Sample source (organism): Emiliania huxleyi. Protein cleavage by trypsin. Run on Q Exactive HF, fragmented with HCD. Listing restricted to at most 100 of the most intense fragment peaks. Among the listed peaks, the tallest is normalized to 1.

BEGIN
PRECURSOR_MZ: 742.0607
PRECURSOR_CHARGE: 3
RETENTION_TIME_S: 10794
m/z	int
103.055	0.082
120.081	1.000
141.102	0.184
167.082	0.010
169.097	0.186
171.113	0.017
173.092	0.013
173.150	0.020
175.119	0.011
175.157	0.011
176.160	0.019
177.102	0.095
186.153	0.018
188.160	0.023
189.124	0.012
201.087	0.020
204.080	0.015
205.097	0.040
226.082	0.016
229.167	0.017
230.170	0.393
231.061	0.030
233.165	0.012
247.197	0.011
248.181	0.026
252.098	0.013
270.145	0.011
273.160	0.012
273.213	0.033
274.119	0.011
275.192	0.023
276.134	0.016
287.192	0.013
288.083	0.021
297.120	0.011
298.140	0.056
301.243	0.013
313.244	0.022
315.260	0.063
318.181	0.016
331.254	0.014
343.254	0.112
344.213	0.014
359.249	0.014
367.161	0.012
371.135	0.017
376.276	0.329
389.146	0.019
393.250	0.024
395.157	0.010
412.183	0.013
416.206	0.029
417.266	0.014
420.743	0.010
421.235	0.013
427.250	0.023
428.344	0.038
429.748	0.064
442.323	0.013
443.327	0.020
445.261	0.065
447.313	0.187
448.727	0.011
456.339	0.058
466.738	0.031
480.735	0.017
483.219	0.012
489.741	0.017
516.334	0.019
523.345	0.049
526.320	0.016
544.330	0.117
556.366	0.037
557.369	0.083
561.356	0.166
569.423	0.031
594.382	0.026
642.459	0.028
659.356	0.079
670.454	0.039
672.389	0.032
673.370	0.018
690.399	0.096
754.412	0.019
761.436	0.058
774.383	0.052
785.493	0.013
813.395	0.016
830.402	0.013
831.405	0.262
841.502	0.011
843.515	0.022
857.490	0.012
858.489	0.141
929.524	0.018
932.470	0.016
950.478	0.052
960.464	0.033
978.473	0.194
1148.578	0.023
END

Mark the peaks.
immonium F = 120.081 | internal-AP-CO = 141.102 | internal-AP = 169.097 | internal-LG = 171.113 | internal-AE-CO = 173.092 | internal-GF-CO = 177.102 | internal-AE = 201.087 | internal-GF = 205.097 | cleaved tag = 230.170 | internal-DD = 231.061 | internal-GFA = 276.134 | b1 = 287.192 | internal-DDG = 288.083 | internal-PAE = 298.140 | internal-GFL = 318.181 | b2 = 344.213 | y1-NH3 = 359.249 | y1 = 376.276 | internal-PAEN = 412.183 | a3 = 417.266 | y6-H2O^2 = 420.743 | y6-NH3^2 = 421.235 | b3-H2O = 427.250 | y6^2 = 429.748 | b3 = 445.261 | y2 = 447.313 | internal-PAENA = 483.219 | a4 = 516.334 | b4-H2O = 526.320 | b4 = 544.330 | y3 = 561.356 | b5 = 659.356 | y4-H2O = 672.389 | y4-NH3 = 673.370 | y4 = 690.399 | y5 = 761.436 | b6 = 774.383 | b7-H2O = 813.395 | b7 = 831.405 | y6 = 858.489 | y7 = 929.524 | y16-NH3^2 = 932.470 | a8 = 950.478 | b8-H2O = 960.464 | b8 = 978.473 | b10 = 1148.578

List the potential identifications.
[+229.1629]-GGTVDDGFLGFAPAENAK[+229.1629] [0.99]

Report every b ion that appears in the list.
b1, b2, b3, b4, b5, b6, b7, b8 and b10.